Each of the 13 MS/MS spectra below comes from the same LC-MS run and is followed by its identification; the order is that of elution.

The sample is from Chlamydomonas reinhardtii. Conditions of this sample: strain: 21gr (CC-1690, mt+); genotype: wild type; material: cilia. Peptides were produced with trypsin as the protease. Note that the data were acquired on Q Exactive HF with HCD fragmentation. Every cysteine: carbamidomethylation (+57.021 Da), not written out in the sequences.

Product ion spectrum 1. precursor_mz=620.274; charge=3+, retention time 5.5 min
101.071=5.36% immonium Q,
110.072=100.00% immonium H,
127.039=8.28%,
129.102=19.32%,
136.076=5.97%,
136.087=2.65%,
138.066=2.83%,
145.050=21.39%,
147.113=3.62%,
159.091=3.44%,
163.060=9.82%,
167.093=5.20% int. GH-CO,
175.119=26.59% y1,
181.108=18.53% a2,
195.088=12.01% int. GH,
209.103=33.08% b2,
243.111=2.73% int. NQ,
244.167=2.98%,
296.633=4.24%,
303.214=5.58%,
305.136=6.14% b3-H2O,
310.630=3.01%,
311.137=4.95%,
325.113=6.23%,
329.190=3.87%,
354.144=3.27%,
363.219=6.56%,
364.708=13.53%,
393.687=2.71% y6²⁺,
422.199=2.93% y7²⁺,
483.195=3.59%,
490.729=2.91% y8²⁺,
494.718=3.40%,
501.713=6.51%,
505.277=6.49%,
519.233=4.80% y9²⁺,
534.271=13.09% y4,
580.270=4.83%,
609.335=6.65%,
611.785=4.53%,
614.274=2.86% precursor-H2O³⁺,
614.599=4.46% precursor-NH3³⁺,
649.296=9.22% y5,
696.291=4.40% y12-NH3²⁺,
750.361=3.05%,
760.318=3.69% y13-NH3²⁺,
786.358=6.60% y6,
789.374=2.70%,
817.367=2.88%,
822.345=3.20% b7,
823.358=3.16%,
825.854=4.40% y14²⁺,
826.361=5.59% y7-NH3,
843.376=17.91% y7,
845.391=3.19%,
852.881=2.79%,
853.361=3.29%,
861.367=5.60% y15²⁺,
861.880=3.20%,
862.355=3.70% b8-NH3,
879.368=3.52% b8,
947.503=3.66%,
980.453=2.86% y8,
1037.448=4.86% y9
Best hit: HANQQQDGHGHDMLDR 99%
Modifications: none
Elemental formula: C73H111N29O27S
Species: Chlamydomonas reinhardtii

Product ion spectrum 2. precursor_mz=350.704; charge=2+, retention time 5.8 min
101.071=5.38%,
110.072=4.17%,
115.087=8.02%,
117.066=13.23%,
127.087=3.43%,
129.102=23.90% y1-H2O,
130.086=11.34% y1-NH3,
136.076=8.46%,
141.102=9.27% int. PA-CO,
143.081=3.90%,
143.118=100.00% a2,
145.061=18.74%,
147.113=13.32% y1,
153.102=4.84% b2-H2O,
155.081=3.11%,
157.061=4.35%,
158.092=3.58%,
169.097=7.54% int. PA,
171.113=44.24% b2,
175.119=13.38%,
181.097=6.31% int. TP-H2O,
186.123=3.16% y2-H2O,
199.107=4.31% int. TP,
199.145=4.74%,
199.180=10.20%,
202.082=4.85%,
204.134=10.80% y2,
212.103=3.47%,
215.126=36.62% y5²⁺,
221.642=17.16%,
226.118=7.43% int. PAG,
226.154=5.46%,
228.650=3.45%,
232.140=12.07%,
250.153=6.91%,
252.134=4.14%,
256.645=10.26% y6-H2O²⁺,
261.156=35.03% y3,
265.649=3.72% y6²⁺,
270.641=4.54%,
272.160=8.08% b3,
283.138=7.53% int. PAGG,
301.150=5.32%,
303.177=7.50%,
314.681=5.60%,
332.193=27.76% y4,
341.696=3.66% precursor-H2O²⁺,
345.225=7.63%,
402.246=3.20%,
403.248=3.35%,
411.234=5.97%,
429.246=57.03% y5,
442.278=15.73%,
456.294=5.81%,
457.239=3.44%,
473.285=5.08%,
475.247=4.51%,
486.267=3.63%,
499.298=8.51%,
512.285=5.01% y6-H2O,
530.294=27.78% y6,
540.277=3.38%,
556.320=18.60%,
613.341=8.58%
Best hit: GLTPAGGK 99%
Modifications: none
Elemental formula: C30H53N9O10
Species: Chlamydomonas reinhardtii

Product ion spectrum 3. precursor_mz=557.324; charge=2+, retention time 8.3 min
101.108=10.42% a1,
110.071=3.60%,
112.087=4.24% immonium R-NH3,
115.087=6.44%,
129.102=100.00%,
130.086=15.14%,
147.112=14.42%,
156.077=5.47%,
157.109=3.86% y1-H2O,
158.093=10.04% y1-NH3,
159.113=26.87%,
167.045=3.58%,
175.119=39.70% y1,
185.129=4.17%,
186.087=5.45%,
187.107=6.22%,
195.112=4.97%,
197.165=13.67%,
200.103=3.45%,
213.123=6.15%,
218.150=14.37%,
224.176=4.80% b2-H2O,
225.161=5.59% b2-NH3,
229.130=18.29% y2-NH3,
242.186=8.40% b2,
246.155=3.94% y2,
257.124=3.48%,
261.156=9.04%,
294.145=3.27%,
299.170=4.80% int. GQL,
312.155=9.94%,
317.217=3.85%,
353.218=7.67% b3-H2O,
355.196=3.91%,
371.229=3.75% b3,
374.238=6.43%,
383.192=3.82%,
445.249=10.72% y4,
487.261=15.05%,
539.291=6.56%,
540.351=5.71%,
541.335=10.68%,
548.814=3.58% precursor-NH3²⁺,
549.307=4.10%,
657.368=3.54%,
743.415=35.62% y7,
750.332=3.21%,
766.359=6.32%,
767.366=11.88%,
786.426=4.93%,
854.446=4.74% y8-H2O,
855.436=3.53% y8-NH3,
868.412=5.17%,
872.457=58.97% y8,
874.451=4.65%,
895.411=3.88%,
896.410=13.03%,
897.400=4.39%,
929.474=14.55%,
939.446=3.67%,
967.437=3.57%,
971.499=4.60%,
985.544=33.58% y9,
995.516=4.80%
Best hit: KLEGQLAQAR 99%
Modifications: none
Elemental formula: C47H84N16O15
Species: Chlamydomonas reinhardtii

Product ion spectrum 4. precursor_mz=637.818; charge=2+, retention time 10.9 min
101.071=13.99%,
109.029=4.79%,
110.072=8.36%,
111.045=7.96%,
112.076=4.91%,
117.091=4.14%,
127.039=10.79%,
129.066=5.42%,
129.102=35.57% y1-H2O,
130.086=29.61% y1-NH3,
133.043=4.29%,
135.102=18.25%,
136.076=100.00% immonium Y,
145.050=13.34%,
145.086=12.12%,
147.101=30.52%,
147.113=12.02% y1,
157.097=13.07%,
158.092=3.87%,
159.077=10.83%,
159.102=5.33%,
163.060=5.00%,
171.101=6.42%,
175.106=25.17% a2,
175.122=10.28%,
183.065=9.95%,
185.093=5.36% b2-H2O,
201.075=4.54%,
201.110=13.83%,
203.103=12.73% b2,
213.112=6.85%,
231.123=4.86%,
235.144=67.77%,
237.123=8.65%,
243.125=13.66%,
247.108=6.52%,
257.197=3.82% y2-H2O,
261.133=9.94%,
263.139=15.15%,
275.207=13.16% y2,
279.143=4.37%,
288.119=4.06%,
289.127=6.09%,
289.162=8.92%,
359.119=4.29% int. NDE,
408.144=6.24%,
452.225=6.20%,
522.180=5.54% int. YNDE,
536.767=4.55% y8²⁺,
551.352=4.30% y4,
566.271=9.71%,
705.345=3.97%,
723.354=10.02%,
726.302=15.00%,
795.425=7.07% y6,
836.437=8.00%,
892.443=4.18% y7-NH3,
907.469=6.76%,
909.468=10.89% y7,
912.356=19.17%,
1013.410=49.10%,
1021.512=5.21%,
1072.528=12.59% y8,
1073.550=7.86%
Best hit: TTYNDEYIKK 99%
Modifications: none
Elemental formula: C57H87N13O20
Species: Chlamydomonas reinhardtii
Likely co-fragmented peptide: YVTGECNYGGR, charge 2, m/z 638.27; its peaks: b2 = 263.139, y3 = 289.162, y4 = 452.225, y5 = 566.271, y6 = 726.302, y9 = 1013.410

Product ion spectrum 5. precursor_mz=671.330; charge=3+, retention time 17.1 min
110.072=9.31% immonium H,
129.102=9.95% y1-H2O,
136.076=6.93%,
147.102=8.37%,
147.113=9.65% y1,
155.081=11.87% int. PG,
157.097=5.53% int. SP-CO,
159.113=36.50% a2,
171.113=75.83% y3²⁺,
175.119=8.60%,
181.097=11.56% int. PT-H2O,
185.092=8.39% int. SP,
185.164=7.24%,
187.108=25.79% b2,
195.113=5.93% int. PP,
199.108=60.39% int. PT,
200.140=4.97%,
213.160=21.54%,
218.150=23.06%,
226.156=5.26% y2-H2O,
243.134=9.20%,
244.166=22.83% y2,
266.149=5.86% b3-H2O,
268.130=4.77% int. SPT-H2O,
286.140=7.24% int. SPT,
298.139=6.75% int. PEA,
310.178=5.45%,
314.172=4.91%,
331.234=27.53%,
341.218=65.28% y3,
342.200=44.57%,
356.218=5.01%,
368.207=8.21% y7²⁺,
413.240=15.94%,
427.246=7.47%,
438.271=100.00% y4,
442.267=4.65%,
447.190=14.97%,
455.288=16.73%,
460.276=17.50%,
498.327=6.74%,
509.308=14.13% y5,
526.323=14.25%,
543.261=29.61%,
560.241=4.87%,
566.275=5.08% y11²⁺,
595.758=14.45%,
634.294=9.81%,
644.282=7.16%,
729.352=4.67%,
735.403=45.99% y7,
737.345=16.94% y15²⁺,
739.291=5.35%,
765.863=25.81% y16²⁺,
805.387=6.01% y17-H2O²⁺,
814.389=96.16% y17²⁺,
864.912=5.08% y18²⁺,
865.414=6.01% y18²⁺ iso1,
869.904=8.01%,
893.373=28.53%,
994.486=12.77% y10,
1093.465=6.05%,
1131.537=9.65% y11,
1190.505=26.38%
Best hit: VSPTPGPSSAHGSDPEAPPPK 99%
Modifications: none
Elemental formula: C87H134N24O31
Species: Chlamydomonas reinhardtii

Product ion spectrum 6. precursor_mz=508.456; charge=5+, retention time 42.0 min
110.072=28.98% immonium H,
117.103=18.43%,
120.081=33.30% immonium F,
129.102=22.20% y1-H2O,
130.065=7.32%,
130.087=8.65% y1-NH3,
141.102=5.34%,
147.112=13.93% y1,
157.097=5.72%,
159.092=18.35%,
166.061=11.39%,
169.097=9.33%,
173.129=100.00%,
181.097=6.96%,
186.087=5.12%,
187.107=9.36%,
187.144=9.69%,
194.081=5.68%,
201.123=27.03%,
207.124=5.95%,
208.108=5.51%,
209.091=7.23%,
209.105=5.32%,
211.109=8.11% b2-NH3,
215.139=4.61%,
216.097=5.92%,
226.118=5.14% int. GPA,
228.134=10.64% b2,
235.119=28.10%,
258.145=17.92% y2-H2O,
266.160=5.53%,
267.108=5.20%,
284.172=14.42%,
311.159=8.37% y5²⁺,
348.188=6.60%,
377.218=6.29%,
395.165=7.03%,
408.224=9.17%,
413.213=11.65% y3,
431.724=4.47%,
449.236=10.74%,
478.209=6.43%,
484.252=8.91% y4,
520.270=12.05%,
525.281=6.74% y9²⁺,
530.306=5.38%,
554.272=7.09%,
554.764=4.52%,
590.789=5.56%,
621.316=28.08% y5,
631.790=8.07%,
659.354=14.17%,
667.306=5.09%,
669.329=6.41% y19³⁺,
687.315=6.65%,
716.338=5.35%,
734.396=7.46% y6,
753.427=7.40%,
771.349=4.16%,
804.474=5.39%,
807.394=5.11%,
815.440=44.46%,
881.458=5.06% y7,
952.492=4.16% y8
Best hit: VQPHATMGRPDGANGPAFLHAHEK 90%
Modifications: none
Elemental formula: C110H168N36O32S
Species: Chlamydomonas reinhardtii

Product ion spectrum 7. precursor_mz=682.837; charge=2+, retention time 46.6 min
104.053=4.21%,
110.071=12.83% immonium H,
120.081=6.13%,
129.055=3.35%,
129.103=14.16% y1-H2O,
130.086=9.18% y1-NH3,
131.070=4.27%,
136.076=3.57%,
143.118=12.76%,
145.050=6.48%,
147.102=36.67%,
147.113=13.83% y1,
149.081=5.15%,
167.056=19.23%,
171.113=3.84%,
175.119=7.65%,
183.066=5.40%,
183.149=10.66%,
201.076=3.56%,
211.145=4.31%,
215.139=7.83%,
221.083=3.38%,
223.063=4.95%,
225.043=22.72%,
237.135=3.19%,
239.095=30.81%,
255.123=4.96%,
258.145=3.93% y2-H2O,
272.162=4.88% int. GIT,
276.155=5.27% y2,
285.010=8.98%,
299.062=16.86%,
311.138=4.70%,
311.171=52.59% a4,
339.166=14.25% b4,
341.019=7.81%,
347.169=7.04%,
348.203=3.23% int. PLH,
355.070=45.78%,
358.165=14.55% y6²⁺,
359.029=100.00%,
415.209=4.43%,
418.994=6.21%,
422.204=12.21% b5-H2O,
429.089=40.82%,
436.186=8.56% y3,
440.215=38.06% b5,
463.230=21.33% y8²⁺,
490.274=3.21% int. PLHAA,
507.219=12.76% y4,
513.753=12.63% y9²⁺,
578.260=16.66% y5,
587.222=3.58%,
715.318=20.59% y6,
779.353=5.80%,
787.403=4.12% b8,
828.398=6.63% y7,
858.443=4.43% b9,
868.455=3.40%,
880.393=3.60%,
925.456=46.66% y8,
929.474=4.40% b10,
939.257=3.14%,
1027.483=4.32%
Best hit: (pyro)-QGGITPLHAACEK 99%
Modifications: cyclisation to pyroglutamate on the N-terminus
Elemental formula: C58H93N17O19S
Species: Chlamydomonas reinhardtii

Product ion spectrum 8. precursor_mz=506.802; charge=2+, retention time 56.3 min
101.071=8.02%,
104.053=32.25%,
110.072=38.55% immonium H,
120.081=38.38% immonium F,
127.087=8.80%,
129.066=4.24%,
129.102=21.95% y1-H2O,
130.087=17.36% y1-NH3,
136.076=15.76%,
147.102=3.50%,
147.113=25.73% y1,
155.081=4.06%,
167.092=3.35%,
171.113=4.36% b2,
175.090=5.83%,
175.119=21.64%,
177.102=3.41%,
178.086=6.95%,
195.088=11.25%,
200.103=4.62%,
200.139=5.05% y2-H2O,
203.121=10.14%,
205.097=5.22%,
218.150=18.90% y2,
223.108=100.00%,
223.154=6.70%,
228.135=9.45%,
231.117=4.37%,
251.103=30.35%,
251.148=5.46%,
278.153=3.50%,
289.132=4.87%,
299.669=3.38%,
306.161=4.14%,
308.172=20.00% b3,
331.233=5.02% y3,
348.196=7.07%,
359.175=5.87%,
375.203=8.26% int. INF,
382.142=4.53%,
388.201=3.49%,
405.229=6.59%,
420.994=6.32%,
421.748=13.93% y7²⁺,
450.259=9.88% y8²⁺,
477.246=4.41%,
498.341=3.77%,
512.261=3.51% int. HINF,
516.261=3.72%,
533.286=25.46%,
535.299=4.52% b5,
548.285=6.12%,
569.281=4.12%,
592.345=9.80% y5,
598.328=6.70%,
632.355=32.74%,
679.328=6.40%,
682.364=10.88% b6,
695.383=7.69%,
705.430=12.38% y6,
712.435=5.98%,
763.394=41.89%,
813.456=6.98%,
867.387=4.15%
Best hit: LGHINFLAK 99%
Modifications: none
Elemental formula: C48H77N13O11
Species: Chlamydomonas reinhardtii
Likely co-fragmented peptide: SYMVQVMR, charge 2, m/z 507.25; its peaks: y1 = 175.119, b2 = 251.103, y2 = 306.161, b3 = 382.142, y3 = 405.229, y4 = 533.286, y5 = 632.355, y6 = 763.394

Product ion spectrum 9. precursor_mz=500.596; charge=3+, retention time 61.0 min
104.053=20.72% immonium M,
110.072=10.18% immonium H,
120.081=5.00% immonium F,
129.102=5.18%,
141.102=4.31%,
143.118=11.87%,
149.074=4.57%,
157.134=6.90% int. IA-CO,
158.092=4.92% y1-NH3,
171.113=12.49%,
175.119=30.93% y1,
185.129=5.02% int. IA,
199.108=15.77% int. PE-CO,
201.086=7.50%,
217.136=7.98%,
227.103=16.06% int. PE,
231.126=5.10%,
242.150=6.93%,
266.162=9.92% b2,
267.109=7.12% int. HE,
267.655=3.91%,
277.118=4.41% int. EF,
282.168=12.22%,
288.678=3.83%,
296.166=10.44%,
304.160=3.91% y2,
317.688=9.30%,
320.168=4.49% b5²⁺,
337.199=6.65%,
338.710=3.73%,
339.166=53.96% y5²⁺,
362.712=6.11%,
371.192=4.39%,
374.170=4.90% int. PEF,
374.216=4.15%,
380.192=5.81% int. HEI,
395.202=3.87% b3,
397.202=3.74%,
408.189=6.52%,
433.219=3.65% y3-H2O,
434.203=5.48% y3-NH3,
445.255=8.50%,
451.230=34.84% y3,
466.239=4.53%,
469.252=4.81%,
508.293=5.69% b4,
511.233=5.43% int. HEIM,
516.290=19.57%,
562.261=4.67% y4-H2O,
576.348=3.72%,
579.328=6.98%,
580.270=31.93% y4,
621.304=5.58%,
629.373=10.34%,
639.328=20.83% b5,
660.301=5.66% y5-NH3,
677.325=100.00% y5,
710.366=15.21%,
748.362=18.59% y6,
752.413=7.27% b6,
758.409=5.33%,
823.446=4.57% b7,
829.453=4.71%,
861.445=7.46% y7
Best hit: KHEIMIAPEFER 99%
Modifications: none
Elemental formula: C67H106N18O19S
Species: Chlamydomonas reinhardtii

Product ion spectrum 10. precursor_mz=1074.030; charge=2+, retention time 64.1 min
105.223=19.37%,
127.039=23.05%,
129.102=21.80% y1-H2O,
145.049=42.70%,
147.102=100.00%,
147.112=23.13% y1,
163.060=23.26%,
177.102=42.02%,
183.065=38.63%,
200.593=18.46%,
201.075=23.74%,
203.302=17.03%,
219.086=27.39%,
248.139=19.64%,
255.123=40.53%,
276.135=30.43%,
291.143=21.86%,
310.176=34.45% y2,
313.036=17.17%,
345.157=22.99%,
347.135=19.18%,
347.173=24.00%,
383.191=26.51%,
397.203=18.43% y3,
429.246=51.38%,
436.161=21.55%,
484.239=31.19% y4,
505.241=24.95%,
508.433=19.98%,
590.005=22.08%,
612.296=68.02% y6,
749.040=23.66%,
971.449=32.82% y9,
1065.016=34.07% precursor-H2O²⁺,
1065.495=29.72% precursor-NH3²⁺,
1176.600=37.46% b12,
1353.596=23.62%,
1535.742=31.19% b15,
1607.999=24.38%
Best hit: HTGRPTGPLSTAPFDGASSYK 90%
Modifications: none
Elemental formula: C94H143N27O31
Species: Chlamydomonas reinhardtii

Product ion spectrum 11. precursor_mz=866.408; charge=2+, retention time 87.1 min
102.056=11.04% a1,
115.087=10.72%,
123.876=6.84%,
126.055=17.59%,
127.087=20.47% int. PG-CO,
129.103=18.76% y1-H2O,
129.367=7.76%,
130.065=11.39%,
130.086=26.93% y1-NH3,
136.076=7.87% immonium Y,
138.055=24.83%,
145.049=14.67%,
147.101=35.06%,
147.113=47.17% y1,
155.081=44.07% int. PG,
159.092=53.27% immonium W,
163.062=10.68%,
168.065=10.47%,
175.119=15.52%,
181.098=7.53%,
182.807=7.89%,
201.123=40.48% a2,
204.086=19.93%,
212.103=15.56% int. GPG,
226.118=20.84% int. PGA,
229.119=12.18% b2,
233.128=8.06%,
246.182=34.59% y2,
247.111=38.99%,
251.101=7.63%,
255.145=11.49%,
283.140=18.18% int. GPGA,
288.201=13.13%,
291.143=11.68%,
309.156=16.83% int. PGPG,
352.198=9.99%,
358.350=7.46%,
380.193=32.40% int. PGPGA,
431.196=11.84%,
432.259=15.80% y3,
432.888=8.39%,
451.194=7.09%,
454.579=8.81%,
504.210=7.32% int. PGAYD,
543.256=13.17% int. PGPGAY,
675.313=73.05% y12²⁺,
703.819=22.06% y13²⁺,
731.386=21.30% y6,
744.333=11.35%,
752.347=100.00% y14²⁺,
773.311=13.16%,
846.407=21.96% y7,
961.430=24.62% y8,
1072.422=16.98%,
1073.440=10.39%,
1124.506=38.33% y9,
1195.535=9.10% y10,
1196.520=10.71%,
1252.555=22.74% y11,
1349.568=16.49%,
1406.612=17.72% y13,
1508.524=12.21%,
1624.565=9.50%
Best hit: EVPGPGAYDDGNQWVK 99%
Modifications: none
Elemental formula: C77H110N20O26
Species: Chlamydomonas reinhardtii

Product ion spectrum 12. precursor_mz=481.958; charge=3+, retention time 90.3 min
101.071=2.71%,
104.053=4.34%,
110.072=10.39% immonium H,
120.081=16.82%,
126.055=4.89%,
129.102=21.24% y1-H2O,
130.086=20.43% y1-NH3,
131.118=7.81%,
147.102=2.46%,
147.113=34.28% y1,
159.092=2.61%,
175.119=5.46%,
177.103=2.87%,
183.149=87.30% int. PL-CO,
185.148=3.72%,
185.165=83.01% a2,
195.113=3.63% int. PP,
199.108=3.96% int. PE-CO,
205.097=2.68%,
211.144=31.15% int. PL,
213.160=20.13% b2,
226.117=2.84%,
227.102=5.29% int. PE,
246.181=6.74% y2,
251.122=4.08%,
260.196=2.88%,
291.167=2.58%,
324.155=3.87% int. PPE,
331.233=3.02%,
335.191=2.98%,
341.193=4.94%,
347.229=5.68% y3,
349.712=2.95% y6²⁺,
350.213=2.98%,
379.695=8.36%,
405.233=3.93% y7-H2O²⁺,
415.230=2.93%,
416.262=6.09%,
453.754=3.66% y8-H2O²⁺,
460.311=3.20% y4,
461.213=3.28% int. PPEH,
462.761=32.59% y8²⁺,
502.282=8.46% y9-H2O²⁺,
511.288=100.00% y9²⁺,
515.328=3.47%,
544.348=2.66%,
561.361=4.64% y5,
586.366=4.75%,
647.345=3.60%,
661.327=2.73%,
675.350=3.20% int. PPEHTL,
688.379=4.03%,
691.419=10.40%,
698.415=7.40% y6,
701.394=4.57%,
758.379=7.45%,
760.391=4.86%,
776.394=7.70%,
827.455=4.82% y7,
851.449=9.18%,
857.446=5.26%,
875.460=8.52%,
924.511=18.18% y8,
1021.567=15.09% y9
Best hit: LVPLPPEHTLTVK 99%
Modifications: none
Elemental formula: C68H114N16O18
Species: Chlamydomonas reinhardtii

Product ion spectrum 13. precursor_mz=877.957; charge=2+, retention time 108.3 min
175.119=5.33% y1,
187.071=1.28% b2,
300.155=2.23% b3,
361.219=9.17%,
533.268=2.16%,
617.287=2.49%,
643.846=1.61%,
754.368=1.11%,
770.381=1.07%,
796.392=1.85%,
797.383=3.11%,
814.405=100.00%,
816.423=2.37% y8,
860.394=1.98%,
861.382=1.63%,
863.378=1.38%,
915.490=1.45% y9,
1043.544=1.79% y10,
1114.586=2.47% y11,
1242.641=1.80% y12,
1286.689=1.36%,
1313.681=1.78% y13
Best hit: GELAAAQAQVAAEAEGLR 90%
Modifications: none
Elemental formula: C73H123N23O27
Species: Chlamydomonas reinhardtii